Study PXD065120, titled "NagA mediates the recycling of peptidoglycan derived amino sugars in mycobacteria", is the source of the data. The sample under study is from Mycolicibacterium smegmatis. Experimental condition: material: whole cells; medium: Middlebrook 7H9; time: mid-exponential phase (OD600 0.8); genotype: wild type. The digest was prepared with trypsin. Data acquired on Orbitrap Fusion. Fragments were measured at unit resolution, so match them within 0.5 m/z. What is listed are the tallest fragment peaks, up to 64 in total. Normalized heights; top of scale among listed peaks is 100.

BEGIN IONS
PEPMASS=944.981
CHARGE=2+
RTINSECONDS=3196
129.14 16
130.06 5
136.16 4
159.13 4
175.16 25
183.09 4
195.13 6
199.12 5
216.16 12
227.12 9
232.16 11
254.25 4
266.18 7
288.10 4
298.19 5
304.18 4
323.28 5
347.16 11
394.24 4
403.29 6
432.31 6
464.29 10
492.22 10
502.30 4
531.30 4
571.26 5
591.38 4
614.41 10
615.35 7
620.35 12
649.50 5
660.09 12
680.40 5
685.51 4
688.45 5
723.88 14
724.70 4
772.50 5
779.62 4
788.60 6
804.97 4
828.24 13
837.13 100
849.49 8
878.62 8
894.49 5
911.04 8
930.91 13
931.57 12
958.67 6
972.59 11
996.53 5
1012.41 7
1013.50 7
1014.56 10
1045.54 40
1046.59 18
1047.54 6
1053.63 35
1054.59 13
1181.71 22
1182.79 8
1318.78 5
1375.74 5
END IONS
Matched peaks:
ion	m/z
y15++	837.13
y9+	1053.63
y1+	175.16
y10+	1181.71
y13++	723.88
y15-H2O++	828.24
y9+ 13C	1054.59
y11++	660.09
y10+ 13C	1182.79
y7+	849.49
y14++	788.60
y3+	403.29
a7+	680.40
y5+	649.50
y12+	1375.74
y11+	1318.78
y8+	996.53
b2-H2O+	199.12
y16++	894.49
y12++	688.45
b6+	571.26
y4+	502.30
y2+	304.18
y10++	591.38
Hits:
1. TDPEAGHKGFSLFVVER: 99%
Molecular formula: C85H129N23O26; Monoisotopic mass: 1887.9479 Da; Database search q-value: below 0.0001; Protein: Acyl-[acyl-carrier-protein] dehydrogenase MbtN (MSMEI_5062, I7GDP0); Protein positions: 173-189; Order not shown by the fragments: S11-L12